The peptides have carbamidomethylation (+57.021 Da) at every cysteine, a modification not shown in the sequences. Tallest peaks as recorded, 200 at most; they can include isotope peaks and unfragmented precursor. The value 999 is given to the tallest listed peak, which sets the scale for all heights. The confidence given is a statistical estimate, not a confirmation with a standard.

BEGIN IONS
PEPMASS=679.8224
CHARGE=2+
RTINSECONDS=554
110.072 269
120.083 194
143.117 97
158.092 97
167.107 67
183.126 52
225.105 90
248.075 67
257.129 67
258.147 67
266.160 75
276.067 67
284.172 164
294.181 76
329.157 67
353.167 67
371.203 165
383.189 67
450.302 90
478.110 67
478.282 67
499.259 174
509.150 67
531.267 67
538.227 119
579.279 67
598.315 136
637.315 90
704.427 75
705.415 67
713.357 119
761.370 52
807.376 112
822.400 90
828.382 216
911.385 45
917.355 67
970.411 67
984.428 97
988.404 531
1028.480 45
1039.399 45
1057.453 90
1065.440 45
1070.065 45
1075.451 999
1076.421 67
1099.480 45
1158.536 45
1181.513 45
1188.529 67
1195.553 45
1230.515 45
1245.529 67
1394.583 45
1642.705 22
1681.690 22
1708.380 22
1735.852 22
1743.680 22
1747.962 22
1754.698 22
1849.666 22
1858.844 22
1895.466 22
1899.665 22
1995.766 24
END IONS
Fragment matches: [(110.072, "immonium H"), (143.117, "a2"), (258.147, "int GIS"), (266.160, "y2-H2O"), (276.067, "int CD"), (284.172, "y2"), (371.203, "y3"), (499.259, "y4"), (531.267, "b5"), (538.227, "y9^2"), (713.357, "y6"), (828.382, "y7"), (988.404, "y8"), (1057.453, "b10-H2O"), (1075.451, "y9"), (1188.529, "y10")]
Rank 1: LGISCDDVQSHK
Match probability: 80%
Not ruled out: LGLSCDDVQSHK (20%)
The I/L forms fit the peaks equally well.
Observed mass: 1357.630 Da

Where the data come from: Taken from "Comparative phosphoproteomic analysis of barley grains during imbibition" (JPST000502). The study asks how after-ripening, which reduces grain dormancy, changes phosphosignaling in barley embryos during water imbibition. Freshly harvested and after-ripened half-grains were imbibed for 0, 1, 3 and 10 h, and the phosphoproteomes of the dissected embryos were compared. Recorded for this sample: organism: Hordeum vulgare; strain: Golden Promise; material: embryo; extract: phosphopeptide enrichment (HAMMOC, titania). Proteolysis: trypsin. Acquisition instrument: TripleTOF 5600.